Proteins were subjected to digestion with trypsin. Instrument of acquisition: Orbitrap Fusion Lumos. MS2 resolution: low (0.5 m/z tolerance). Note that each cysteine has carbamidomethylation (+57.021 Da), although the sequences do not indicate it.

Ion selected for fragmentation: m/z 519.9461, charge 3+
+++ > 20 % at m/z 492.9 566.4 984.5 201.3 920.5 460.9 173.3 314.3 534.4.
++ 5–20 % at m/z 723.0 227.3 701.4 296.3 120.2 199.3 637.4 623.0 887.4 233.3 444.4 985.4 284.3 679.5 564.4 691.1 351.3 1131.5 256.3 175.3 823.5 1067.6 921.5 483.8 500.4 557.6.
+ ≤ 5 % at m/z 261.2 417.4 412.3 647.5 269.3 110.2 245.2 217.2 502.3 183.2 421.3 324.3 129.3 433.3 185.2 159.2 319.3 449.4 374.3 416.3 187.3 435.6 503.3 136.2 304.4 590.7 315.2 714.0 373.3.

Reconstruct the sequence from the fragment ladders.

The precursor has m/z 519.9461 and charge 3+, which gives a neutral mass of 1556.816 Da.

The y-ion series, read from the C-terminus, with a start of 19.018 (water plus a proton):
y1 175.3: +156.3 = R
y2 304.4: +129.1 = E
y3 417.4: +113.0 = L/I
y4 564.4: +147.0 = perhaps F, or M(+15.99)
y5 701.4: +137.0 = H
y6 887.4: +186.0 = W
y7 984.5: +97.1 = P
y8 1131.5: +147.0 = F
The last y ion falls 426.3 short of MH+, which corresponds to residues left unassigned

Starting from a proton (1.007), the b series reads from the N-terminus:
b2 201.3: +200.3 = a gap that fits A + E, or L/I + S, or T + V (order open)
b3 314.3: +113.0 = L/I

b 314.3 plus y 1131.5 differs from the neutral mass plus two protons by 113.0 = L/I

These steps get as far as (200.3 Da)LLFPWH(147.0 Da)LER, leaving the gaps open. L = Leu or Ile.

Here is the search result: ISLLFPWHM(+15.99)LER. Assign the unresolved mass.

Gap 200.3 -> IS (200.116)
Gap 147.0 -> M(+15.99) (147.035)
Whole peptide: calculated 1556.817 Da, measured 1556.816.

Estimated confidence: 0.99
Explained peaks:
y(7)²⁺	492.9
y(8)²⁺	566.4
y(7)	984.5
b(2)	201.3
a(2)	173.3
b(3)	314.3
y(11)²⁺	723.0
y(5)	701.4
b(3)-H2O	296.3
F immonium	120.2
y(9)²⁺	623.0
y(6)	887.4
y(6)²⁺	444.4
y(7) iso1	985.4
y(10)²⁺	679.5
y(4)	564.4
y(5)²⁺	351.3
y(8)	1131.5
y(1)	175.3
y(7)-H2O²⁺	483.8
y(3)	417.4
H immonium	110.2
b(2)-H2O	183.2
W immonium	159.2
y(2)	304.4